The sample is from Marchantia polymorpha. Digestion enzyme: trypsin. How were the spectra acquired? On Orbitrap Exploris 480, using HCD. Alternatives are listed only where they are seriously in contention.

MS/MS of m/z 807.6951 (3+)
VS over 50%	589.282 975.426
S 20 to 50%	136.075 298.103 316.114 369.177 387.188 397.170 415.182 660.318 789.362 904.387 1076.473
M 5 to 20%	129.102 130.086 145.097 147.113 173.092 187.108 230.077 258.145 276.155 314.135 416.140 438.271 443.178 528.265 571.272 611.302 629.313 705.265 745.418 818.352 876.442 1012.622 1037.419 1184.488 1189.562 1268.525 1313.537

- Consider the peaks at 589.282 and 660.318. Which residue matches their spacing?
  A residue mass of 71.037, that of alanine (A), matches the observed gap of 71.036.

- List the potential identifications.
  EADVITSTADNDLTADEAPSEEK (confidence 99%)

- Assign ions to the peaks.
  129.102 (y1-H2O) | 130.086 (y1-NH3) | 147.113 (y1) | 173.092 (a2) | 230.077 (int DN) | 258.145 (y2-H2O) | 276.155 (y2) | 298.103 (b3-H2O) | 314.135 (int PSE) | 316.114 (b3) | 387.188 (y3-H2O) | 397.170 (b4-H2O) | 415.182 (b4) | 416.140 (int ADND) | 443.178 (int PSEE) | 528.265 (b5) | 571.272 (y5-H2O) | 589.282 (y5) | 611.302 (b6-H2O) | 629.313 (b6) | 660.318 (y6) | 789.362 (y7) | 904.387 (y8) | 975.426 (y9) | 1076.473 (y10) | 1189.562 (y11)

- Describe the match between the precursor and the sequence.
  With a calculated m/z of 807.6978, the error comes to -3.3 ppm.

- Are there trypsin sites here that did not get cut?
  Missed cleavages: none.